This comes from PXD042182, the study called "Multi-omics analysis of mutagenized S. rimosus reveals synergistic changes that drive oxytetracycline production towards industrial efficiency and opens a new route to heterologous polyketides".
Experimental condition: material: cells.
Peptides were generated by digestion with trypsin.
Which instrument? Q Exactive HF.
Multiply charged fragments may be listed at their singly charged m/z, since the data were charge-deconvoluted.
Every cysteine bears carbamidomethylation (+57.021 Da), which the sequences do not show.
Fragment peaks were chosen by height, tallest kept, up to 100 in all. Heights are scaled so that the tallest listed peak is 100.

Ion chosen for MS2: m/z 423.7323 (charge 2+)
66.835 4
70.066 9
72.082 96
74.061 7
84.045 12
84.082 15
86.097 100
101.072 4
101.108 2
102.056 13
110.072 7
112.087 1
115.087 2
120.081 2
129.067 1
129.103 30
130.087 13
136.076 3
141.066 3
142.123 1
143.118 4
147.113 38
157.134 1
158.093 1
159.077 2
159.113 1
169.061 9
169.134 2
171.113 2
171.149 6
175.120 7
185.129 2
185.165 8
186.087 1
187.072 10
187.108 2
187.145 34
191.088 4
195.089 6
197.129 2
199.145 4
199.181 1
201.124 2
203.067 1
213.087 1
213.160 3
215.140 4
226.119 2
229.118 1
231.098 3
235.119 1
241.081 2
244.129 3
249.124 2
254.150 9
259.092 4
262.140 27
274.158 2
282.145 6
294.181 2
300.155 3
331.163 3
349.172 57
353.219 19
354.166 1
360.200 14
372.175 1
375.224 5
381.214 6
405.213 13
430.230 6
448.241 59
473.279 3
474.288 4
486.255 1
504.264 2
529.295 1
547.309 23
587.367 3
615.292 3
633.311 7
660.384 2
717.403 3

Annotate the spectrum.
147.113 -> y1 | 262.140 -> y2 | 349.172 -> y3 | 448.241 -> y4 | 547.309 -> y5 | 274.158 -> y5²⁺ | 187.072 -> b2 | 300.155 -> b3 | 129.103 -> y1-H2O | 130.087 -> y1-NH3 | 244.129 -> y2-H2O | 331.163 -> y3-H2O | 430.230 -> y4-H2O | 529.295 -> y5-H2O | 169.061 -> b2-H2O | 282.145 -> b3-H2O | 381.214 -> b4-H2O | 102.056 -> a1 | 159.077 -> a2 | 143.118 -> int. GL-CO | 159.113 -> int. VS-CO | 171.113 -> int. GL | 171.149 -> int. VV-CO | 185.165 -> int. LV-CO | 187.108 -> int. VS | 199.145 -> int. VV | 203.067 -> int. SD | 213.160 -> int. LV | 72.082 -> imm(V) | 84.045 -> imm(E-H2O) | 84.082 -> imm(K-NH3) | 86.097 -> imm(L/I) | 101.108 -> imm(K)

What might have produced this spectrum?
EGLVVSDK (confidence 99%)

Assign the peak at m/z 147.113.
You are looking at y1 at m/z 147.113, which corresponds to the last residue (K), charge 1+.